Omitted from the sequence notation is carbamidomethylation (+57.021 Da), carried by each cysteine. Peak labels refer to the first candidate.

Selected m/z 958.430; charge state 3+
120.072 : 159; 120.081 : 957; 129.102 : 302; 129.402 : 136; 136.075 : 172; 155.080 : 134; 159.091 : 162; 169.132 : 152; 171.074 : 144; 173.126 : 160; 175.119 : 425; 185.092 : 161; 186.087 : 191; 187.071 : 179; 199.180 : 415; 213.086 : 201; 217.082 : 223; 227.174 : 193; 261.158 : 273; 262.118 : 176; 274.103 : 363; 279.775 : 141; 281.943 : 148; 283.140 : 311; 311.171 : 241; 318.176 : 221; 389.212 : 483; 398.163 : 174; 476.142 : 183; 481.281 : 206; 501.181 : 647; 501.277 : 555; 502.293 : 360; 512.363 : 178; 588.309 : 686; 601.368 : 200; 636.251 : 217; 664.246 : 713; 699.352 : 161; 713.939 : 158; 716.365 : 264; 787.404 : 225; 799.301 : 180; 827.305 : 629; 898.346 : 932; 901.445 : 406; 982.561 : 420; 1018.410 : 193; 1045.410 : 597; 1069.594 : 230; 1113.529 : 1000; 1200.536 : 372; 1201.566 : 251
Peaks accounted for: 120.081 (F immonium); 136.075 (Y immonium); 175.119 (y1); 185.092 (internal-SP); 186.087 (internal-NA); 187.071 (internal-EG); 213.086 (internal-PD); 217.082 (internal-ES); 261.158 (internal-FL); 274.103 (internal-SEG); 398.163 (internal-PDNA); 501.181 (b4); 501.277 (y5); 588.309 (y6); 636.251 (a5); 664.246 (b5); 716.365 (y7); 787.404 (y8); 827.305 (b6); 898.346 (b7); 901.445 (y9); 1045.410 (b8); 1113.529 (y11)
Top hit: (pyro)-QHHDYYAFLESEGLSPDNAQSPTGAR (0.90)
Formula: C125H177N35O44; Explained intensity: 60%; Cleavages seen: 12 of 25; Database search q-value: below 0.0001; Source protein: tRNA (cytidine(34)-2'-O)-methyltransferase (trmL, B4F143); Protein positions: 59-84; Protein's organism: Proteus mirabilis; Precursor neutral mass: 2872.268 Da

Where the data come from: Organisms in this study: Candida albicans and Proteus mirabilis HI4320. Pellets were bead-beaten in SDS lysis buffer; supernatants were concentrated on C4 SPE. Proteins were reduced, alkylated, acetone-precipitated and digested with trypsin/LysC. Nano-LC on a 50 cm C18 column, positive ESI, Q Exactive HF data-dependent Top15 HCD, label-free. Conditions of this sample: strain: HI4320; medium: KBM cell culture medium; treatment: none (unconditioned medium); time: 5 h. The proteins had been digested by trypsin. The peptides were measured on Q Exactive HF.